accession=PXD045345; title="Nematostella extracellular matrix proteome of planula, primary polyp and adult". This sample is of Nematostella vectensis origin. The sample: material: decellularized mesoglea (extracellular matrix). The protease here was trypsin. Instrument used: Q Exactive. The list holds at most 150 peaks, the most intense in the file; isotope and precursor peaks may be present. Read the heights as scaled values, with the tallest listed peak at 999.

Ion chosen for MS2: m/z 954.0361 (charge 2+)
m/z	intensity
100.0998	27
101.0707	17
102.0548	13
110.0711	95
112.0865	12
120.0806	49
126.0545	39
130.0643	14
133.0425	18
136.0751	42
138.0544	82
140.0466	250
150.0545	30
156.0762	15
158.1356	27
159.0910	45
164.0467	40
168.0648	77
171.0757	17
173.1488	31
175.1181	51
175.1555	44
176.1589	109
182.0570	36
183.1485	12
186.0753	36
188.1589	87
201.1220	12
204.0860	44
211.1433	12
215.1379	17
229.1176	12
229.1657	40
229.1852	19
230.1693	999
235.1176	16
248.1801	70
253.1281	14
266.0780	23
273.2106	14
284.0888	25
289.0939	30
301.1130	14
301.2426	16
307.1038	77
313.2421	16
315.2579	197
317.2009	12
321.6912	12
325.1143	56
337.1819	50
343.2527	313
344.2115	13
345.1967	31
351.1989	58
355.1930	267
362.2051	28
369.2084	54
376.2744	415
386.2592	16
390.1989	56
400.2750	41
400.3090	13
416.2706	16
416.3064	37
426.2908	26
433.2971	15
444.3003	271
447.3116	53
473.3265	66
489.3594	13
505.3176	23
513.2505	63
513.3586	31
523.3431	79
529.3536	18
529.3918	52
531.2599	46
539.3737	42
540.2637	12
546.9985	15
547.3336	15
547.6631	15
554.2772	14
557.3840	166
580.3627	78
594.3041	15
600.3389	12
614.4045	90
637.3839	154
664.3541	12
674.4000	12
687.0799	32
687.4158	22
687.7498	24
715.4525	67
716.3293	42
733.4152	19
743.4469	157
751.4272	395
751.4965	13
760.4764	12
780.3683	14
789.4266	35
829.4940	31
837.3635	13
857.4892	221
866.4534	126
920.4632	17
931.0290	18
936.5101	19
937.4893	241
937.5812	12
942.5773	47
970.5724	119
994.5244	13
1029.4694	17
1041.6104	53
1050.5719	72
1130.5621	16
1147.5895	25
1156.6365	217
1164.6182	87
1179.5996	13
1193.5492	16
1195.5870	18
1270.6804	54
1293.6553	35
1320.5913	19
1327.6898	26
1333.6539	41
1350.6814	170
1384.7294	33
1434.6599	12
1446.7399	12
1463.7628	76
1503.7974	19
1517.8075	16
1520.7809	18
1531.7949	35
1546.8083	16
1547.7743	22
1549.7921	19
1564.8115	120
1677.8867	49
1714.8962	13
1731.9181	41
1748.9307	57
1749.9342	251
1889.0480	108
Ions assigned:
376.2744,y(1) +K[TMT6plex]
523.3431,y(2) +F
580.3627,y(3) +G
637.3839,y(4) +G
751.4272,y(5) +N
866.4534,y(6) +D
937.4893,y(7) +A
1050.5719,y(8) +I
1164.6182,y(9) +N
1293.6553,y(10) +E
1350.6814,y(11) +G
1463.7628,y(12) +L
1564.8115,y(13) +T
343.2527,b(1) +[TMT6plex]-L
444.3003,b(2) +T
557.3840,b(3) +L
614.4045,b(4) +G
743.4469,b(5) +E
857.4892,b(6) +N
970.5724,b(7) +I
1041.6104,b(8) +A
1156.6365,b(9) +D
1270.6804,b(10) +N
1327.6898,b(11) +G
1384.7294,b(12) +G
1531.7949,b(13) +F
920.4632,y(7)-NH3
1147.5895,y(9)-NH3
1333.6539,y(11)-NH3
1446.7399,y(12)-NH3
1546.8083,y(13)-H2O
1547.7743,y(13)-NH3
426.2908,b(2)-H2O
539.3737,b(3)-H2O
315.2579,a(1)
416.3064,a(2)
529.3918,a(3)
715.4525,a(5)
829.4940,a(6)
942.5773,a(7)
1503.7974,a(13)
215.1379,int. TL
301.1130,int. GEN
102.0548,imm(E)
120.0806,imm(F)
230.1693,tag ion
Call: [TMT6plex]-LTLGENIADNGGFK[TMT6plex]
Reliability: high, 99%
Alternatives: nothing close
Precursor mass error: +0.6 ppm | Matched intensity: 59% | Cleavages seen: 13 of 13 | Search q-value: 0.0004 | Species: Nematostella vectensis | Residues whose order the peaks leave open: none